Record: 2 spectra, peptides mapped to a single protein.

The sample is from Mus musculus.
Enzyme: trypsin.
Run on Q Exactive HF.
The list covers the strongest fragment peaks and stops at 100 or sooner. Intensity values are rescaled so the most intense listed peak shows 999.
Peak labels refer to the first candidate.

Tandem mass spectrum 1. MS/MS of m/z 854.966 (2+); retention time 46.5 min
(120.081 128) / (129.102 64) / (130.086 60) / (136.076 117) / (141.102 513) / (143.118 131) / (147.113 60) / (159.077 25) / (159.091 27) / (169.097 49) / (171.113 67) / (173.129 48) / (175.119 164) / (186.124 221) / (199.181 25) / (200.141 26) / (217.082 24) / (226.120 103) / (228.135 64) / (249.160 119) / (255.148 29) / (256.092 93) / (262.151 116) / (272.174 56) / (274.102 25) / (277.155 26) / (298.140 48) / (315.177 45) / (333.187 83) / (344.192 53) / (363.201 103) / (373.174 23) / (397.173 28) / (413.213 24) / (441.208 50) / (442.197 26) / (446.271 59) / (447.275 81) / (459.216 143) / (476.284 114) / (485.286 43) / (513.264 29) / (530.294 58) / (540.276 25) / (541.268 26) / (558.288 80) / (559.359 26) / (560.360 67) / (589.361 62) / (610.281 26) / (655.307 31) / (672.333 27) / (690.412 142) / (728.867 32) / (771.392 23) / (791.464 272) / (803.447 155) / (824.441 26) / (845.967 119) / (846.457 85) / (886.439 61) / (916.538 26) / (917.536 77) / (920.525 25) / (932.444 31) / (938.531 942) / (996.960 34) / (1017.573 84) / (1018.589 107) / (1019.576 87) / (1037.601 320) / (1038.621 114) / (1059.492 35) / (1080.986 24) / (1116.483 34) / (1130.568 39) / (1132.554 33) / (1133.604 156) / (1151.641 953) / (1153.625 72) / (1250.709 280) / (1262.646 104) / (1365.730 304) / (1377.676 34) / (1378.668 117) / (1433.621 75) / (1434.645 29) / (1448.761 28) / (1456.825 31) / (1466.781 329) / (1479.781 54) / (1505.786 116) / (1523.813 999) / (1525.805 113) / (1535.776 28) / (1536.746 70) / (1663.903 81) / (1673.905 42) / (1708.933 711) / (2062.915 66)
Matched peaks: 175.119 is y1, 262.151 is y2, 363.201 is y3, 476.284 is y4, 589.361 is y5, 690.412 is y6, 791.464 is y7, 938.531 is y8, 1037.601 is y9, 1151.641 is y10, 1250.709 is y11, 1365.730 is y12, 1466.781 is y13, 1523.813 is y14, 186.124 is b1, 344.192 is b3, 459.216 is b4, 558.288 is b5, 672.333 is b6, 771.392 is b7, 920.525 is y8-H2O, 1019.576 is y9-H2O, 1448.761 is y13-H2O, 1505.786 is y14-H2O, 226.120 is b2-NH3, 441.208 is b4-H2O, 442.197 is b4-NH3, 540.276 is b5-H2O, 541.268 is b5-NH3, 655.307 is b6-NH3, 530.294 is a5, 845.967 is precursor-H2O++, 846.457 is precursor-NH3++, 1708.933 is precursor, 159.077 is internal-GT, 217.082 is internal-TD, 256.092 is internal-GTD-H2O, 274.102 is internal-GTD, 373.174 is internal-GTDV, 120.081 is imm F
First choice: [Carbamidomethyl]-KGTDVNVFTTILTSR
How sure: 90%
Other candidates: none close

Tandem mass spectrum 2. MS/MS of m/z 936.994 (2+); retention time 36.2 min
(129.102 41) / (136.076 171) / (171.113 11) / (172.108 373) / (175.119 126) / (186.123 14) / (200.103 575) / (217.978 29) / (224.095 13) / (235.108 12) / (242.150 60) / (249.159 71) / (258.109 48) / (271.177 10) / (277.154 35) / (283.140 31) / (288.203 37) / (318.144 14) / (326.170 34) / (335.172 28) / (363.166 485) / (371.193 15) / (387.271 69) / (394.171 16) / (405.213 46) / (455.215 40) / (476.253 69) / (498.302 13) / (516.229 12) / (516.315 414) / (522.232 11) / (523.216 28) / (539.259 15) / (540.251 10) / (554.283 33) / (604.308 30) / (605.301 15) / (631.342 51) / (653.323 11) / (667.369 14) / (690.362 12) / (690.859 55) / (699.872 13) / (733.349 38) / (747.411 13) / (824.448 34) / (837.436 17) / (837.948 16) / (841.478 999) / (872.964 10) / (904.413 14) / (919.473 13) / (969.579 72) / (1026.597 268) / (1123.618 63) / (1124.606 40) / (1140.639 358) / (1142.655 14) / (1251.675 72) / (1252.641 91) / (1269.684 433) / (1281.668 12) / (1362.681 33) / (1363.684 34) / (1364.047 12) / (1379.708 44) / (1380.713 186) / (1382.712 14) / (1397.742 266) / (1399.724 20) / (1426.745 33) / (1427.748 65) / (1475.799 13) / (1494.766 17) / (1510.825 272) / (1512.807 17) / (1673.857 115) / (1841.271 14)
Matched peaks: 175.119 is y1, 288.203 is y2, 387.271 is y3, 516.315 is y4, 631.342 is y5, 841.478 is y7, 969.579 is y8, 1026.597 is y9, 1140.639 is y10, 1269.684 is y11, 1397.742 is y12, 1510.825 is y13, 837.436 is y14++, 872.964 is y15++, 200.103 is b2, 363.166 is b3, 476.253 is b4, 604.308 is b5, 733.349 is b6, 904.413 is b8, 271.177 is y2-NH3, 498.302 is y4-H2O, 824.448 is y7-NH3, 1123.618 is y10-NH3, 1251.675 is y11-H2O, 1252.641 is y11-NH3, 1380.713 is y12-NH3, 690.362 is y12-H2O++, 690.859 is y12-NH3++, 747.411 is y13-NH3++, 172.108 is a2, 335.172 is a3, 186.123 is internal-GK, 235.108 is internal-AY, 242.150 is internal-LQ, 249.159 is internal-YL-CO, 258.109 is internal-QE, 277.154 is internal-YL, 326.170 is internal-PLD, 371.193 is internal-LQE, 405.213 is internal-YLQ, 455.215 is internal-PLDE, 554.283 is internal-PLDEV, 667.369 is internal-PLDEVL, 136.076 is imm Y
First choice: [Carbamidomethyl]-AAYLQENGKPLDEVLR
How sure: 90%
Other candidates: none close

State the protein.
Annexin A1 (Anxa1, P10107).

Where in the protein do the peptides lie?
AAYLQENGKPLDEVLR (82-97), KGTDVNVFTTILTSR (214-228).

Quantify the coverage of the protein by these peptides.
Of the 346 residues in the protein, the peptides cover 31, or 9%.